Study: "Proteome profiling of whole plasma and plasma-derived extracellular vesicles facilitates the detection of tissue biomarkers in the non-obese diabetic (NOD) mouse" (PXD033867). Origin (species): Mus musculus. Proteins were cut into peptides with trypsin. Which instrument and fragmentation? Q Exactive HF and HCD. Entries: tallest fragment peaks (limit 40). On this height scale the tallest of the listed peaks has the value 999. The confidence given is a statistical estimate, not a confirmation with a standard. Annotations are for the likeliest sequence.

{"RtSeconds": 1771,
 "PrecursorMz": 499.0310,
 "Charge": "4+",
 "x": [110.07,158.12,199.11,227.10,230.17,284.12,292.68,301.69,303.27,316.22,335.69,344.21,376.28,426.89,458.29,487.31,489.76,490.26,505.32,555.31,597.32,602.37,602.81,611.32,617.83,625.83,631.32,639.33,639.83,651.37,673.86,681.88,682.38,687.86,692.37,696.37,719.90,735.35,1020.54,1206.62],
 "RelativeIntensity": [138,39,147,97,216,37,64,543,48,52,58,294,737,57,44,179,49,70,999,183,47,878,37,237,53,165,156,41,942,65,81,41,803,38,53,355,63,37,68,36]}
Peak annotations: 376.28 y1 | 505.32 y2 | 602.37 y3 | 301.69 y3 2+ | 651.37 y9 2+ | 719.90 y10 2+ | 344.21 b1 | 555.31 b3 | 692.37 b4 | 611.32 b8 2+ | 639.83 b9 2+ | 426.89 b9 3+ | 696.37 b10 2+ | 487.31 y2-H2O | 292.68 y3-H2O 2+ | 489.76 b6-NH3 2+ | 602.81 b8-NH3 2+ | 631.32 b9-NH3 2+ | 687.86 b10-NH3 2+ | 316.22 a1 | 199.11 int PE-CO | 227.10 int PE | 284.12 int PEG | 110.07 H immonium | 230.17 intact tag
Leading candidate: [TMT6plex]-NPNHFRPEGLPEK[TMT6plex] (99%)
PTMs: a TMT 6/10/11-plex tag on the N-terminus and a TMT 6/10/11-plex tag on K13
Matched intensity: 80%
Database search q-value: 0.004
Protein match: Serum amyloid A-4 protein (Saa4, P31532)
Residues: 117-129
Species: Mus musculus